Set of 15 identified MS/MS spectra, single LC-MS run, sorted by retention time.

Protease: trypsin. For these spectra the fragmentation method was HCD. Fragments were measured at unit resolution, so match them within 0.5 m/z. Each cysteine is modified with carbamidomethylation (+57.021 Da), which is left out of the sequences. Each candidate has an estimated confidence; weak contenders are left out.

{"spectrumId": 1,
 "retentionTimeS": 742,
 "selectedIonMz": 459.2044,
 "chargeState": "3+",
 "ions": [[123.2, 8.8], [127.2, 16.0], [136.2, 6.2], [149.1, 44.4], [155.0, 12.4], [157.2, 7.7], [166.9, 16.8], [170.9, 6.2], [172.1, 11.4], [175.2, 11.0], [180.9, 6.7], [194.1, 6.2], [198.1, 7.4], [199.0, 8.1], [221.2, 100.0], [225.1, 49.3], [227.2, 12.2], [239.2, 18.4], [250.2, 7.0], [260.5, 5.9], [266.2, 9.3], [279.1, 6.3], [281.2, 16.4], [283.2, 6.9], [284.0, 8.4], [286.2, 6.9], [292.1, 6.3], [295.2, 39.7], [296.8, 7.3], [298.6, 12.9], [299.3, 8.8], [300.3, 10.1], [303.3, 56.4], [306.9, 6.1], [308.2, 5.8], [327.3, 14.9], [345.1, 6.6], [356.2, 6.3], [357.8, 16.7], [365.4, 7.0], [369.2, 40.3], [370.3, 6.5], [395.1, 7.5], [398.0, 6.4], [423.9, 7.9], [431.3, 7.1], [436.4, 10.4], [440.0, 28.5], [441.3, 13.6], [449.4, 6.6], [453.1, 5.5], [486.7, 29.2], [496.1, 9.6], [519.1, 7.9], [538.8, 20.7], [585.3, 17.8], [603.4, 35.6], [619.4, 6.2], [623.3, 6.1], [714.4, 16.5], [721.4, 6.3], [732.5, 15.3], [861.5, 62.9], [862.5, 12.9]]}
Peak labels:
mz,ion
136.2,imm Y
157.2,y(1)-H2O
172.1,b(2)
175.2,y(1)
283.2,b(3)-NH3
300.3,b(3)
303.3,y(2)
357.8,y(5)-H2O^2
369.2,b(4)-H2O
431.3,y(6)^2
538.8,y(8)^2
603.4,y(4)
714.4,y(5)-H2O
732.5,y(5)
861.5,y(6)
862.5,y(6) iso1
Call: GNQSQEEYHQR (secure)
Measured neutral mass: 1374.591 Da

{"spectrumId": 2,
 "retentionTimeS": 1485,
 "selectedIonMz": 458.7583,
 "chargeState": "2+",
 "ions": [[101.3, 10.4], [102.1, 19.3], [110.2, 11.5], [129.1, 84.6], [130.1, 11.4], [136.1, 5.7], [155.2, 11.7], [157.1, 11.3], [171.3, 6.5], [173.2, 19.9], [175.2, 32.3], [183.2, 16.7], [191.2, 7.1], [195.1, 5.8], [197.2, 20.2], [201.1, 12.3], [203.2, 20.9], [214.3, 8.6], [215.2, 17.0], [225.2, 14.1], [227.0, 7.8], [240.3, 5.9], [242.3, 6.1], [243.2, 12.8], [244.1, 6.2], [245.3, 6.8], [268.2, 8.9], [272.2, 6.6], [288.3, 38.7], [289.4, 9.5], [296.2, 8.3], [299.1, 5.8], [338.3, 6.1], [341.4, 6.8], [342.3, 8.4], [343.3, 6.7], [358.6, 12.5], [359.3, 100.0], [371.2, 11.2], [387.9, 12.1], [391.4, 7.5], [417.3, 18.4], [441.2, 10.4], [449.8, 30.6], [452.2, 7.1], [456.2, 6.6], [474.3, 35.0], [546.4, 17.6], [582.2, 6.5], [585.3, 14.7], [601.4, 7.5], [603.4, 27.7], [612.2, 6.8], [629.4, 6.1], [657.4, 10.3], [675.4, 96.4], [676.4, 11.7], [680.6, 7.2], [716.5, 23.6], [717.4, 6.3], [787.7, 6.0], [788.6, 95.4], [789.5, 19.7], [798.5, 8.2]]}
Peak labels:
mz,ion
101.3,a(1)
157.1,y(1)-H2O
175.2,y(1)
214.3,a(2)
225.2,b(2)-NH3
242.3,b(2)
288.3,y(2)
338.3,y(5)^2
371.2,b(3)
417.3,y(3)
449.8,p-H2O^2
546.4,y(4)
601.4,a(5)
629.4,b(5)
657.4,y(5)-H2O
675.4,y(5)
676.4,y(5) iso1
788.6,y(6)
789.5,y(6) iso1
Call: KLEEELR (secure)
Measured neutral mass: 915.502 Da

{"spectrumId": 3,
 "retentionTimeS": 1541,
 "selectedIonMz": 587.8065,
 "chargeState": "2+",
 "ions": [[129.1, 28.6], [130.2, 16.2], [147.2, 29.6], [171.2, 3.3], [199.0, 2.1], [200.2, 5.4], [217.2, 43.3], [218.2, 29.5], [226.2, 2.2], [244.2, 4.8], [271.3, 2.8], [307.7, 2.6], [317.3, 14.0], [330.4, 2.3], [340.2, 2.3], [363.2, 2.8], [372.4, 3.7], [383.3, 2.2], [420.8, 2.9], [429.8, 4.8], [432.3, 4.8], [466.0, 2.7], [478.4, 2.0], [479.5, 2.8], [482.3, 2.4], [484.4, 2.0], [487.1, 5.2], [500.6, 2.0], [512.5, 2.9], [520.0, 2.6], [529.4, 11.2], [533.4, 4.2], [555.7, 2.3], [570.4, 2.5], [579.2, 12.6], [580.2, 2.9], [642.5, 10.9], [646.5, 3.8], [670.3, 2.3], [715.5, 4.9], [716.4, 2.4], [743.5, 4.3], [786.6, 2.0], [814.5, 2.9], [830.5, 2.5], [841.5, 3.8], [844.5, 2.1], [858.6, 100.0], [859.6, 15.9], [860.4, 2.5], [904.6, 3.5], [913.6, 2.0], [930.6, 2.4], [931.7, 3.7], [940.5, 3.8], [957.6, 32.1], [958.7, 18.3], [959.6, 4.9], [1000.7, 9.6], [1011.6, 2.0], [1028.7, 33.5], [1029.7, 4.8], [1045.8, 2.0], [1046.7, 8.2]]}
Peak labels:
mz,ion
129.1,y(1)-H2O
147.2,y(1)
200.2,y(2)-H2O
218.2,y(2)
271.3,b(2)
317.3,y(3)
383.3,b(3)-NH3
432.3,y(4)
512.5,b(4)-NH3
529.4,b(4)
533.4,y(5)
579.2,p-H2O^2
642.5,b(5)
646.5,y(6)
715.5,a(6)
743.5,b(6)
830.5,a(7)
841.5,b(7)-NH3
858.6,b(7)
859.6,b(7) iso1
904.6,y(8)
940.5,b(8)-NH3
957.6,b(8)
958.7,b(8) iso1
1011.6,b(9)-NH3
1028.7,b(9)
1029.7,b(9) iso1
Call: NREEITDVAK (secure)
Measured neutral mass: 1173.598 Da

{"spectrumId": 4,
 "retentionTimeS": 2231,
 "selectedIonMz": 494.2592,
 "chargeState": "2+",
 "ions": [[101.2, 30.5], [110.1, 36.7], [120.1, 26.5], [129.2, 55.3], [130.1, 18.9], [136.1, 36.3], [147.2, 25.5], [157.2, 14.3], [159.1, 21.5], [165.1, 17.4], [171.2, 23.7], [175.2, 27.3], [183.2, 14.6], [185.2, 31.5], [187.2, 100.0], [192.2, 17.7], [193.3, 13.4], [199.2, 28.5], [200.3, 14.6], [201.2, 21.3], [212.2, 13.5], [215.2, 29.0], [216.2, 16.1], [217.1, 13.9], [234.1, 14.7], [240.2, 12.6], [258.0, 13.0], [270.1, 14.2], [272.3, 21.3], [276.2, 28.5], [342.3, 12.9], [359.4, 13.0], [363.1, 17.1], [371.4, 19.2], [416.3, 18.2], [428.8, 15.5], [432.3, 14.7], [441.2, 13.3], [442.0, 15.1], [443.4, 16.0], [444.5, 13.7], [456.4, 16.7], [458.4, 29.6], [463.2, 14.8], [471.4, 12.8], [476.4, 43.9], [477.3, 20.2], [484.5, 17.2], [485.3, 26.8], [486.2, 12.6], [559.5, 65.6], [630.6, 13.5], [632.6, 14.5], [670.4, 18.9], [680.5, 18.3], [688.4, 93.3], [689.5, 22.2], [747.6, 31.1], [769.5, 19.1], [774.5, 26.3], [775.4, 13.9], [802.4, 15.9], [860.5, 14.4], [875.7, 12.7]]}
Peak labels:
mz,ion
157.2,y(1)-H2O
159.1,a(2)
175.2,y(1)
187.2,b(2)
272.3,y(2) or a(3)
342.3,y(3)-NH3
359.4,y(3)
458.4,y(4)
485.3,p-H2O^2
559.5,y(5)
688.4,y(6)
689.5,y(6) iso1
Call: DAIETVSPR (secure)
Measured neutral mass: 986.504 Da

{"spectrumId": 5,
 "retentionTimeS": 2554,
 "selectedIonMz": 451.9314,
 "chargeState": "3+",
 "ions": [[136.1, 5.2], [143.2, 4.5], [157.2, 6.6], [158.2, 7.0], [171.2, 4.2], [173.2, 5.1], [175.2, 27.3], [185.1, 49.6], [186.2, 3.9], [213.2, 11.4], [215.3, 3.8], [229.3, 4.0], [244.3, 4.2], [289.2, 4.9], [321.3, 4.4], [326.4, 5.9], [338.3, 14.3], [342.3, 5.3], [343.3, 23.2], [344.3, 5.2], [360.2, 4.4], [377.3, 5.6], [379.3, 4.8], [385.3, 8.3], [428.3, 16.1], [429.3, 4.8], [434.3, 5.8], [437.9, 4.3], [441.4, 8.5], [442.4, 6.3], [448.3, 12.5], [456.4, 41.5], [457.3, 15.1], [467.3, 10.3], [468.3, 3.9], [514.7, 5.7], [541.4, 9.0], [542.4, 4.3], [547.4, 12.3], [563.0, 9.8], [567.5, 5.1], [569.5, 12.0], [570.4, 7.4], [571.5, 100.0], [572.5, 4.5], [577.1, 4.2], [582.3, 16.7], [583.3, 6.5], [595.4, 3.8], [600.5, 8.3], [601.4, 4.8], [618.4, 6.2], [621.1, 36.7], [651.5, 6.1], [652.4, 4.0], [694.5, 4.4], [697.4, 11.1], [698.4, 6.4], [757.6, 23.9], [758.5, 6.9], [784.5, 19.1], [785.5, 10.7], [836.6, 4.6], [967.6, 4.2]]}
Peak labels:
mz,ion
157.2,y(1)-H2O
158.2,y(1)-NH3
175.2,y(1)
185.1,a(2)
213.2,b(2)
289.2,y(2)-NH3
343.3,y(9)^3
360.2,y(3)-NH3
377.3,y(3)
379.3,y(7)^2
441.4,b(4)
448.3,y(4)
547.4,y(5)
569.5,a(5)
571.5,y(10)^2
621.1,y(11)^2
694.5,b(6)
757.6,y(7)
758.5,y(7) iso1
Call: LVNNRPIVAAMR (secure)
Measured neutral mass: 1352.772 Da

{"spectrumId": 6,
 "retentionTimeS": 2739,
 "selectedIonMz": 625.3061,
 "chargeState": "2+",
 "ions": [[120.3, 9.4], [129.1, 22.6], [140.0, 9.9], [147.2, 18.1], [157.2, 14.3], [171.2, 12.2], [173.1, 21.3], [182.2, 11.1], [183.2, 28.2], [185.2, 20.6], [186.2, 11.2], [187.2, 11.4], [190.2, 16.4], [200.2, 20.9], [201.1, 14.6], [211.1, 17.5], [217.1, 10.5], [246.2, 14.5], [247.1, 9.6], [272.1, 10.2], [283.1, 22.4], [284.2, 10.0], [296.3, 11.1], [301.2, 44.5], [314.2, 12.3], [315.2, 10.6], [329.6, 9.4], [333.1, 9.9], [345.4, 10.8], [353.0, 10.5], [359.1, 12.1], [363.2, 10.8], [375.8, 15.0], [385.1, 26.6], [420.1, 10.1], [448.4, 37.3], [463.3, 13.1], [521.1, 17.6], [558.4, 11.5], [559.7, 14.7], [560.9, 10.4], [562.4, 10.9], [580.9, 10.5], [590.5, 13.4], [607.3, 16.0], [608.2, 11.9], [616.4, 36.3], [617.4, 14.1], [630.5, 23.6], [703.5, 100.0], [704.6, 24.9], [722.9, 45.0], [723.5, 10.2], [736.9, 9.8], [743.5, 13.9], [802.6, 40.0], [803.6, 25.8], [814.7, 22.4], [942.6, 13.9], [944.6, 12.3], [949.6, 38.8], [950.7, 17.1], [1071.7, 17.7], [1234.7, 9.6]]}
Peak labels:
mz,ion
120.3,imm F
129.1,y(1)-H2O
147.2,y(1)
173.1,b(2)
246.2,y(2)
301.2,b(3)
448.4,b(4)
703.5,y(7)
704.6,y(7) iso1
802.6,y(8)
803.6,y(8) iso1
949.6,y(9)
950.7,y(9) iso1
Call: DGQFVSGPESVK (secure)
Measured neutral mass: 1248.598 Da

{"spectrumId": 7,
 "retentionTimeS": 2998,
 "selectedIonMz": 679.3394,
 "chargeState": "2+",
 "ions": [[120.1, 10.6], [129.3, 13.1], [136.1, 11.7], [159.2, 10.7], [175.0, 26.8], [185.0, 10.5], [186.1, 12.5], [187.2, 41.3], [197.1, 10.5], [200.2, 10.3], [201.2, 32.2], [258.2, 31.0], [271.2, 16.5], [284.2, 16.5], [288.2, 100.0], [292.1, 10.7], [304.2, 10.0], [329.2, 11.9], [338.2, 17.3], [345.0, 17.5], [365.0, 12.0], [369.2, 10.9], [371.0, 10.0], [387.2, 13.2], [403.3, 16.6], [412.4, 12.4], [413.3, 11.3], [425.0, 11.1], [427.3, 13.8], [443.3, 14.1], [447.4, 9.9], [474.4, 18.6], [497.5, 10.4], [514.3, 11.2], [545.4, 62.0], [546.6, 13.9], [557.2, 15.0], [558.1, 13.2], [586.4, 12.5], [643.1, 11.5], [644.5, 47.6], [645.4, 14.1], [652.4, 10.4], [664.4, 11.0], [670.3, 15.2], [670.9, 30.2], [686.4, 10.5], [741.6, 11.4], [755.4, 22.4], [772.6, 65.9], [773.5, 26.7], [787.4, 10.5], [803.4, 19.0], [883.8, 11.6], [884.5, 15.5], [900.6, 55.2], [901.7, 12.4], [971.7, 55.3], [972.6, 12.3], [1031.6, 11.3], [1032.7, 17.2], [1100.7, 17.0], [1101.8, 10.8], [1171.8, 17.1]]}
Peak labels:
mz,ion
159.2,a(2)
187.2,b(2)
258.2,b(3)
271.2,y(2)-NH3
288.2,y(2)
369.2,b(4)-H2O
387.2,b(4)
403.3,y(3)
474.4,y(4)
545.4,y(5)
546.6,y(5) iso1
586.4,b(6) or y(11)^2
644.5,y(6)
645.4,y(6) iso1
686.4,a(7)
772.6,y(7)
773.5,y(7) iso1
884.5,b(9)
900.6,y(8)
901.7,y(8) iso1
971.7,y(9)
972.6,y(9) iso1
1100.7,y(10)
1101.8,y(10) iso1
1171.8,y(11)
Call: GEAEAQQVAADIR (secure)
Measured neutral mass: 1356.664 Da

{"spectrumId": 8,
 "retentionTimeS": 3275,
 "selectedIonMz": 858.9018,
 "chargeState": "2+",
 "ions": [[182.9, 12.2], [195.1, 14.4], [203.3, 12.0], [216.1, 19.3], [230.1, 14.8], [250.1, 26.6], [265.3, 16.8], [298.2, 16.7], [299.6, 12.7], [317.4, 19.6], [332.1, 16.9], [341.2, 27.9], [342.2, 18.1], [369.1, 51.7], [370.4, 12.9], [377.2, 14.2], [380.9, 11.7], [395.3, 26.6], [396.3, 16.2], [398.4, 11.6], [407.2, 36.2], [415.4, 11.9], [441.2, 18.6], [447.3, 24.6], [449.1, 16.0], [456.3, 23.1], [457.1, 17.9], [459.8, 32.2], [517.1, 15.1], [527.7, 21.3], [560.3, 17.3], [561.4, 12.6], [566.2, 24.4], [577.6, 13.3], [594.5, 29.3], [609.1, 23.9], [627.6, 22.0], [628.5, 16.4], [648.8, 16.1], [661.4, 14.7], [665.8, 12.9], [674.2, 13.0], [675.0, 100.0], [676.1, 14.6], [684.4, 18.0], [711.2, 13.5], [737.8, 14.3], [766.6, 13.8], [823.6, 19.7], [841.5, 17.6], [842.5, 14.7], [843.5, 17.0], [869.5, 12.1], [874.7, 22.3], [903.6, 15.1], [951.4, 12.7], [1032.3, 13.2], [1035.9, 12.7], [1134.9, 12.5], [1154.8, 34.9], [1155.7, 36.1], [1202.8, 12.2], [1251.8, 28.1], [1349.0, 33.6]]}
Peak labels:
mz,ion
298.2,b(3)
341.2,a(4)
369.1,b(4)
395.3,y(3)
675.0,y(12)^2
823.6,y(7)
1154.8,y(10)
1251.8,y(11)
1349.0,y(12)
Call: [Gln->pyro-Glu]-QDAAPPPPHAIEDGYR (probable)
Measured neutral mass: 1715.789 Da

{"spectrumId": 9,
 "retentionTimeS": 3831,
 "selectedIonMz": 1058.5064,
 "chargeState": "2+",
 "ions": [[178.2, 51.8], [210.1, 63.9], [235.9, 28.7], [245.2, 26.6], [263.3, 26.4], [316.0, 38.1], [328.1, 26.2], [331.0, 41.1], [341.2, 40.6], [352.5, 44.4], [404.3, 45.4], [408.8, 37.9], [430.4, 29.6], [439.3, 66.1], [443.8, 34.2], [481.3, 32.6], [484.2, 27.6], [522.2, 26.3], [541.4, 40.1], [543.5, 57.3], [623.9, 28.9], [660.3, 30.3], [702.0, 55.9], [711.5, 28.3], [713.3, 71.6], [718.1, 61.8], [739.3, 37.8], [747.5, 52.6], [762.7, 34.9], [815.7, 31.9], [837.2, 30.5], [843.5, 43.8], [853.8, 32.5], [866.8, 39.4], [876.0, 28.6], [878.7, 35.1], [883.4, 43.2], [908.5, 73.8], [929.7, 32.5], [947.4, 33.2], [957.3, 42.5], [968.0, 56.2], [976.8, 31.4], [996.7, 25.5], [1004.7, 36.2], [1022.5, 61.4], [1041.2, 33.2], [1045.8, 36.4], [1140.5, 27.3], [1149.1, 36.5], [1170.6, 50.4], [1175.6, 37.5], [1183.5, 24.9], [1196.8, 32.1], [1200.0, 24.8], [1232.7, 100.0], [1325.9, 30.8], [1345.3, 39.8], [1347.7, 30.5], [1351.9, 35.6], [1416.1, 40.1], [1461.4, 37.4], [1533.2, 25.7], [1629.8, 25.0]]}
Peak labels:
mz,ion
404.3,y(3)
543.5,b(6)
837.2,y(15)^2
1004.7,y(8)
1175.6,y(10)
1232.7,y(11)
1347.7,y(12)
Call: LSAGDVIIDGGNSNFHDTQR (probable)
Measured neutral mass: 2114.998 Da

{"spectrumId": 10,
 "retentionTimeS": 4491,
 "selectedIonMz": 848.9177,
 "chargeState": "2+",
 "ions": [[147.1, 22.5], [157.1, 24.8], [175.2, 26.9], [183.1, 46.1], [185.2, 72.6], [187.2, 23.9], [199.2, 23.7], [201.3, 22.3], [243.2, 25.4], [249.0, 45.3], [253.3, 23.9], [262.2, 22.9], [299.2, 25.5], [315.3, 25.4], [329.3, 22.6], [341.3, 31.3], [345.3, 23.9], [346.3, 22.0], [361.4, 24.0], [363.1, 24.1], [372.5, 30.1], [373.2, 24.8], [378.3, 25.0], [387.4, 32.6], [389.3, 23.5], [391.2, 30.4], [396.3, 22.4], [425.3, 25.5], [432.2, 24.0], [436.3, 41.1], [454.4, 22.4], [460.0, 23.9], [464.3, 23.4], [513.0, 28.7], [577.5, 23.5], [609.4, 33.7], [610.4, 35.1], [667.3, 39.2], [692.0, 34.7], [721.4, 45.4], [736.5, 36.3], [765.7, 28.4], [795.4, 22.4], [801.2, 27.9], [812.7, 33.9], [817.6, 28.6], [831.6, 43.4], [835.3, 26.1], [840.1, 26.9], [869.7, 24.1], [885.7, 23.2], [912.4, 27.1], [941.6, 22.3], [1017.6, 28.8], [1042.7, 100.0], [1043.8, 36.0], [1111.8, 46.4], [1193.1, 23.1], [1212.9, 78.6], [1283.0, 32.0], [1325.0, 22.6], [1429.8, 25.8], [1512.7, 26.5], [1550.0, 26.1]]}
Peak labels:
mz,ion
157.1,a(2) or y(1)-H2O
175.2,y(1)
185.2,b(2)
329.3,a(4)
361.4,y(3)
840.1,p-H2O^2
885.7,b(9)-H2O
941.6,y(8)
1042.7,y(9)
1043.8,y(9) iso1
1212.9,y(11)
1512.7,y(14)
Call: ALDGQGITFYGNVEGR (probable)
Measured neutral mass: 1695.821 Da

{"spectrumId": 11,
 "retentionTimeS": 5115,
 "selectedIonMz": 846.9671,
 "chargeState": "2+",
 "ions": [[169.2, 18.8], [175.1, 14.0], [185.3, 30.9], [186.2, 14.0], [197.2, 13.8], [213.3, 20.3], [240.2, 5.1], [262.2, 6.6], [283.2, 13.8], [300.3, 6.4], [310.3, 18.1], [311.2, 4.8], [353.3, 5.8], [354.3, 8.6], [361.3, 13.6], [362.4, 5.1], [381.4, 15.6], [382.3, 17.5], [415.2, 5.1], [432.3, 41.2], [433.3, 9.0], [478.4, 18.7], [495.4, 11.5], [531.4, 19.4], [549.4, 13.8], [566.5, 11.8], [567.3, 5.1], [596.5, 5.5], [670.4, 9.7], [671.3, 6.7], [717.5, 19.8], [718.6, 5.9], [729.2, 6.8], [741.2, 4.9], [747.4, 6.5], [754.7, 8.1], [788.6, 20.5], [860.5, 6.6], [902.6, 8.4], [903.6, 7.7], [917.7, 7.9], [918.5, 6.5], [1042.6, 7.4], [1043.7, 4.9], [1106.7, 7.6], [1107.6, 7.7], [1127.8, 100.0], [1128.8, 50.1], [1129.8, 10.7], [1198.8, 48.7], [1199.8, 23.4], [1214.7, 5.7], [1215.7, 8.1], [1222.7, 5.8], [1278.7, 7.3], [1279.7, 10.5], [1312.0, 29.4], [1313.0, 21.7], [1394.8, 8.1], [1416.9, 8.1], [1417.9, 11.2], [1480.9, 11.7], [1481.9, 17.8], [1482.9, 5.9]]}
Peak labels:
mz,ion
169.2,b(2)-NH3
175.1,y(1)
262.2,y(2)
283.2,b(3)
354.3,a(4)
382.3,b(4)
478.4,b(5)-NH3
495.4,b(5)
549.4,b(6)-NH3
566.5,b(6)
567.3,b(6) iso1
747.4,y(6)
754.7,y(14)^2
860.5,y(7)
917.7,y(8)
1127.8,y(10)
1128.8,y(10) iso1
1198.8,y(11)
1199.8,y(11) iso1
1312.0,y(12)
1313.0,y(12) iso1
Call: ANPVLAPLGLEVQESR (secure)
Measured neutral mass: 1691.920 Da

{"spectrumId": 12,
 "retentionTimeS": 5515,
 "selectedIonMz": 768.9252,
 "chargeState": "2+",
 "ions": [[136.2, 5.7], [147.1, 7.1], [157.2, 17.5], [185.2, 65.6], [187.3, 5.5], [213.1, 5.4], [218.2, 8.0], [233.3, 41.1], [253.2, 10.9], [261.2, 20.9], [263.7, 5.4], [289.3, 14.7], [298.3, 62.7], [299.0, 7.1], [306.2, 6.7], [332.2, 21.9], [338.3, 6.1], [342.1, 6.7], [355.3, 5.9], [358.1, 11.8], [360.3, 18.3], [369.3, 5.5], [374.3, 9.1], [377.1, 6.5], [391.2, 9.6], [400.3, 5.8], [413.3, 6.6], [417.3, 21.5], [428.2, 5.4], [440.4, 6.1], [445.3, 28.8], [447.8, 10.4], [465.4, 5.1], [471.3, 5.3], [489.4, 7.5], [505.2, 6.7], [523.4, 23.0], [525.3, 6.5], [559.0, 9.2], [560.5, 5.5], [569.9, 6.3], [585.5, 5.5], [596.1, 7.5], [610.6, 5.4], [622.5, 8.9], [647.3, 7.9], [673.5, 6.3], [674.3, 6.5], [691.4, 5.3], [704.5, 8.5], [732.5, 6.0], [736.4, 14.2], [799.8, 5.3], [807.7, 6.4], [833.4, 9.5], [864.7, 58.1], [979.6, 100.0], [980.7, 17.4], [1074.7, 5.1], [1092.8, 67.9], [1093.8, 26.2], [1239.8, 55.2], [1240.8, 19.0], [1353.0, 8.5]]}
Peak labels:
mz,ion
136.2,imm Y
147.1,y(1)
157.2,a(2)
185.2,b(2)
218.2,y(2)
289.3,y(3)
298.3,b(3)
360.3,y(4)
417.3,a(4)
445.3,b(4)
505.2,y(5)-H2O
523.4,y(5)
622.5,y(6)
673.5,b(6)
736.4,y(7)
807.7,y(8)
864.7,y(9)
979.6,y(10)
980.7,y(10) iso1
1074.7,y(11)-H2O
1092.8,y(11)
1093.8,y(11) iso1
1239.8,y(12)
1240.8,y(12) iso1
1353.0,y(13)
Call: IALFIDGANVYAAAK (secure)
Measured neutral mass: 1535.836 Da

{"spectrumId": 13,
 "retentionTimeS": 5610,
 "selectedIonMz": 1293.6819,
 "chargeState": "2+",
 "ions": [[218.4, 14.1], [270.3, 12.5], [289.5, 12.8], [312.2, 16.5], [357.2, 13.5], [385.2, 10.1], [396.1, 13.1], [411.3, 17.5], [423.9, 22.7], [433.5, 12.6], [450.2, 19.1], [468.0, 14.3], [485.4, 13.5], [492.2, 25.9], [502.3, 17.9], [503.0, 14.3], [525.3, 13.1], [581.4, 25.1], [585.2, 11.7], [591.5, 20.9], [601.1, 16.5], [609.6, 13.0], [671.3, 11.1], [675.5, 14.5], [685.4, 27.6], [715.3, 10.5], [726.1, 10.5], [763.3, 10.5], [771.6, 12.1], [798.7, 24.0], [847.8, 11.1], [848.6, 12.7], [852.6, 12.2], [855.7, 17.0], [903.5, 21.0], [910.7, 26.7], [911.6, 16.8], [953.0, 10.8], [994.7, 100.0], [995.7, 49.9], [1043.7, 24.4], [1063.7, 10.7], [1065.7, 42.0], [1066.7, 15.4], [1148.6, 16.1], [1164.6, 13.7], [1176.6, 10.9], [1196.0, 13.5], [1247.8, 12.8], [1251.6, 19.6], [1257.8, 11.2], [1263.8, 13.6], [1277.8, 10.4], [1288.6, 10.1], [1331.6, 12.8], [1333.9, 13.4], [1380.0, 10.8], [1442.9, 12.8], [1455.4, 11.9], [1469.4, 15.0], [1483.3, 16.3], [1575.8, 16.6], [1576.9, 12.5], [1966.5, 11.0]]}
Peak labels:
mz,ion
218.4,y(2)
289.5,y(3)
485.4,y(5)
910.7,b(10)
911.6,b(10) iso1
994.7,y(10)
995.7,y(10) iso1
1065.7,y(11)
1066.7,y(11) iso1
1164.6,y(12)
1247.8,y(13)-H2O
1575.8,b(16)-NH3
1576.9,b(16)-NH3 iso1
Call: LAGAQGANNIYFTTVAPPLDSVPAAK (probable)
Measured neutral mass: 2585.349 Da

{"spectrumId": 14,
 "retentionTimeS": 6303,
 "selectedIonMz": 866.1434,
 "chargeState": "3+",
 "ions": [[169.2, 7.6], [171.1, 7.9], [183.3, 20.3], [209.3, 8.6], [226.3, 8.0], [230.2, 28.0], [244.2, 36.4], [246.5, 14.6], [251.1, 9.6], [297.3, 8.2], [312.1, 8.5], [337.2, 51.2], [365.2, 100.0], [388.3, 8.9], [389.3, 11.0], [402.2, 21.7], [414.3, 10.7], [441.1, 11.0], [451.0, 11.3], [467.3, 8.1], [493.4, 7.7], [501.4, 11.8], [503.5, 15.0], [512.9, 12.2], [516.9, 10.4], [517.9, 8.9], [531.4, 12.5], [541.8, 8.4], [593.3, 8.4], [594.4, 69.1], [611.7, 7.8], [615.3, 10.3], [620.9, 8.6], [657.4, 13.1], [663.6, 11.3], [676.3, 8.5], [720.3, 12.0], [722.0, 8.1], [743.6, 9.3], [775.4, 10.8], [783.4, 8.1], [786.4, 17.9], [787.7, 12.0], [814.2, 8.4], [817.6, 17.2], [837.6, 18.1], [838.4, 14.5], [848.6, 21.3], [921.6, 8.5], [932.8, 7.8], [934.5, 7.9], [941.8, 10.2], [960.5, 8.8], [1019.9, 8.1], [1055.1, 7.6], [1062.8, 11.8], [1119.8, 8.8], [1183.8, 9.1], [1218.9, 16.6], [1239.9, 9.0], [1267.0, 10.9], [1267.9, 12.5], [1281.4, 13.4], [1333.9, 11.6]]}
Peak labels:
mz,ion
244.2,y(2)
414.3,y(9)^2
501.4,y(5)
657.4,y(7)
837.6,b(7)
934.5,b(8)
1062.8,b(10)
Call: LRVEPLEPGAGFIFENAVVGGTVPK (probable)
Measured neutral mass: 2595.408 Da

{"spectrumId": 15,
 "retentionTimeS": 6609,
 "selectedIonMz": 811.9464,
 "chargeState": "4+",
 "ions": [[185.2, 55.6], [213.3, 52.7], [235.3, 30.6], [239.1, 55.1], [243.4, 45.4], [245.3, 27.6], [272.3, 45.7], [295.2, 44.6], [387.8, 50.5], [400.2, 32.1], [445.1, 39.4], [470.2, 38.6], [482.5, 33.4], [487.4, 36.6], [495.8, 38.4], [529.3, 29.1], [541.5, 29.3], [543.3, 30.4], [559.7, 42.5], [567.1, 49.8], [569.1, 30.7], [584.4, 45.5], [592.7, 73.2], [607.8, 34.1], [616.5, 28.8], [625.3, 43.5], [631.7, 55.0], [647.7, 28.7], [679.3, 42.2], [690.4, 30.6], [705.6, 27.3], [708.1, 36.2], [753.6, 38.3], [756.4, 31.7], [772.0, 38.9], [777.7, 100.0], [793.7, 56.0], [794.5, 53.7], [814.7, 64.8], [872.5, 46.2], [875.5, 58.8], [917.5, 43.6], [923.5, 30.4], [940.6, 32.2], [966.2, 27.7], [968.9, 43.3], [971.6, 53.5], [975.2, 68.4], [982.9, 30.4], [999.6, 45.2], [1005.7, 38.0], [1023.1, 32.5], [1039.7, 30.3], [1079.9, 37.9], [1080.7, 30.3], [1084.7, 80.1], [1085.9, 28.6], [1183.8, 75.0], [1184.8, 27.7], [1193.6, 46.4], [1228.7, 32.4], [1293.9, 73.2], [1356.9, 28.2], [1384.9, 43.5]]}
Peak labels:
mz,ion
185.2,a(2)
213.3,b(2)
541.5,y(5)-H2O or a(6)
647.7,y(12)^2
814.7,y(8)
966.2,y(19)-H2O^2
975.2,y(19)^2
1084.7,b(10)
1183.8,b(11)
1184.8,b(11) iso1
1293.9,y(12)
Call: VIGAIDKEEEVIAEADGVITLHQPASILVSK (probable)
Measured neutral mass: 3243.756 Da